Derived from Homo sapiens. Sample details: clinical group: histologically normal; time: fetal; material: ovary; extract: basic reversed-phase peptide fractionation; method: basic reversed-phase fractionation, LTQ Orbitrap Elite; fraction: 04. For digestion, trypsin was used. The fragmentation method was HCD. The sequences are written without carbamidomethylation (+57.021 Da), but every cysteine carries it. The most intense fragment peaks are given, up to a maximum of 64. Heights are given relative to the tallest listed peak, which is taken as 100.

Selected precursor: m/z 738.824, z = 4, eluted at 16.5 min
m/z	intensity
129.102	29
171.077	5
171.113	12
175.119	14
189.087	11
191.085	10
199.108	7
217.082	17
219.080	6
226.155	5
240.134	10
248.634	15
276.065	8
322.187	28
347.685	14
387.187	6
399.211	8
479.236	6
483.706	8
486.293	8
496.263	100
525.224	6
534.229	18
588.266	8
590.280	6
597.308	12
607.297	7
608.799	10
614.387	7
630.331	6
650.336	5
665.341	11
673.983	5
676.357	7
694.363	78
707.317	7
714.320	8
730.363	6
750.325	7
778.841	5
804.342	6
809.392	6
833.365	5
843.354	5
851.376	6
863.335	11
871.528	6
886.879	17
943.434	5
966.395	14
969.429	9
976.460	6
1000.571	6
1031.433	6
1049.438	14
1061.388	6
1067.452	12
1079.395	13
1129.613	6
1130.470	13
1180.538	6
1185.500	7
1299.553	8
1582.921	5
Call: TDGSKTSSSDTLSEEKNSECDPTPSHR [0.99]
Calculated monoisotopic mass: 2951.2687 Da | Share of listed intensity explained: 65% | Bonds covered: 18 of 26 | Protein: Fanconi anemia group D2 protein (FANCD2, Q9BXW9) | Position in protein: 874-900 | Protein's organism: Homo sapiens | Order taken from the database: T1-D2, G3-T6, S18-E19, S25-H26
Matched peaks: y4 496.26, y6 694.36, b11(2+) 534.23, b2 217.08, y15(2+) 886.88, y4(2+) 248.63, y6(2+) 347.69, y1 175.12, b11-H2O 1049.44, b10 966.40, b11 1067.45, int(PT-CO) 171.11, y5 597.31, a2 189.09, y8 969.43, y11 1299.55, b10(2+) 483.71, int(CD) 276.07, y3 399.21, y12(2+) 714.32, y6-H2O 676.36, y10 1185.50, int(PT) 199.11, y7 809.39, b9 851.38, y4-NH3 479.24, b12 1180.54, b6 590.28, b11-H2O(2+) 525.22, int(EEK) 387.19, b9-H2O 833.37, y13(2+) 778.84, y14(2+) 843.35, y16(2+) 943.43